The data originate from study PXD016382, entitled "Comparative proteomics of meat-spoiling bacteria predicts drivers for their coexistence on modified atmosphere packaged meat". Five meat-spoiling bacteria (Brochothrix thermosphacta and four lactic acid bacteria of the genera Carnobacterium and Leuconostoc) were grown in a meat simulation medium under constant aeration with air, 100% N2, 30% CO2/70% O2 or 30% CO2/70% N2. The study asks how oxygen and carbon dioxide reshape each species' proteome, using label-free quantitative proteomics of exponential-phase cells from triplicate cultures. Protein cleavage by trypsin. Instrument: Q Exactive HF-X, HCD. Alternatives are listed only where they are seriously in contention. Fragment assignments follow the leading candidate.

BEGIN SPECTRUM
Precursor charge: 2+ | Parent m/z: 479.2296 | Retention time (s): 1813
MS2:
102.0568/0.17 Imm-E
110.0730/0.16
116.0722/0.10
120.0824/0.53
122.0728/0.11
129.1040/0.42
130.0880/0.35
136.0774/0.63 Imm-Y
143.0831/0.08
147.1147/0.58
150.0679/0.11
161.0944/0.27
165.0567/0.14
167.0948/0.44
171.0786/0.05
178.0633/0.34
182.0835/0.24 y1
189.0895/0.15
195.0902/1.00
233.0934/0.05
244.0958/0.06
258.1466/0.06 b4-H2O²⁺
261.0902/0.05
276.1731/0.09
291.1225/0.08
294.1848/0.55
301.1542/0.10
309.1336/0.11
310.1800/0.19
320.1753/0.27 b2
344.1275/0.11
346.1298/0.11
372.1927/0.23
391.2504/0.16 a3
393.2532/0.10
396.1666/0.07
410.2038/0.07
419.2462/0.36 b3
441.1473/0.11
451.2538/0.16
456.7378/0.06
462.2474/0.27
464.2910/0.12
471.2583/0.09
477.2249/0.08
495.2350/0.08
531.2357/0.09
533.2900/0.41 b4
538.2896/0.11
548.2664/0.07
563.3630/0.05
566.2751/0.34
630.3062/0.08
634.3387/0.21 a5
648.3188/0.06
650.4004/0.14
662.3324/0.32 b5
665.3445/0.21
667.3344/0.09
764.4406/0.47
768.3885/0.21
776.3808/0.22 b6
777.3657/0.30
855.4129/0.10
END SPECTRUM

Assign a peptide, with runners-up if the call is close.
RYVNENY (0.98)
Probably mixed in: GHNSVAVFK, charge 2, m/z 479.76; its peaks: 147.1147 = y1 | 195.0902 = b2 | 294.1848 = y2 | 309.1336 = b3 | 393.2532 = y3 | 396.1666 = b4 | 464.2910 = y4 | 495.2350 = b5 | 563.3630 = y5 | 566.2751 = b6 | 650.4004 = y6 | 665.3445 = b7 | 764.4406 = y7